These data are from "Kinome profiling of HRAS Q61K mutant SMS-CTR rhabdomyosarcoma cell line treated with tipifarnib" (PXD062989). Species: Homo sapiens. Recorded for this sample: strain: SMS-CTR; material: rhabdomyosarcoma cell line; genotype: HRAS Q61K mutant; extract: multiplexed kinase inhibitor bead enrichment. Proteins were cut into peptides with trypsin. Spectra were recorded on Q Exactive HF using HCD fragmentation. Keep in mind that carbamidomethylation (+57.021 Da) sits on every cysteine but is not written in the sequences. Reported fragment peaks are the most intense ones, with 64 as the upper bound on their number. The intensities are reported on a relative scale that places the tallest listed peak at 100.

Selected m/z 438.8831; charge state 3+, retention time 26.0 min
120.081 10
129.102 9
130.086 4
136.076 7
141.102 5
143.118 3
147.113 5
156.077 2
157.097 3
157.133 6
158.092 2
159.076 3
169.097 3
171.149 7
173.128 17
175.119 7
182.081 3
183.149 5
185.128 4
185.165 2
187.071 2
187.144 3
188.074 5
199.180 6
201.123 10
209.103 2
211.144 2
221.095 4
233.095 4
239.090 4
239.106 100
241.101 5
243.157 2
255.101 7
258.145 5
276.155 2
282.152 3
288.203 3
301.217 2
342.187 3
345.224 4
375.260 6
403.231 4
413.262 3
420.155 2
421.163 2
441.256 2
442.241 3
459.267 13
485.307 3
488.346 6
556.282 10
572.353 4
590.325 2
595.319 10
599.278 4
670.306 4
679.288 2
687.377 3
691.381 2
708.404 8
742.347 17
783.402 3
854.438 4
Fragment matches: {"147.113": "y1 +K", "276.155": "y2 +E", "599.278": "y5 +HAD", "783.402": "y7 +LA", "854.438": "y8 +A", "129.102": "y1-H2O", "130.086": "y1-NH3", "258.145": "y2-H2O", "233.095": "a2"}
Top hit: MESLALAHADEK (90%)
Molecular formula: C55H91N15O20S | Theoretical neutral mass: 1313.6286 Da | Error: -0.8 ppm | Explained intensity: 10% | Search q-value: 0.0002 | From protein: DNA-dependent protein kinase catalytic subunit (PRKDC, P78527) | Position in protein: 1108-1119 | Observed mass: 1313.627 Da | Peptide ends: one end was not made by the enzyme | Residues whose order the peaks leave open: M1-L4, L6-A7, H8-D10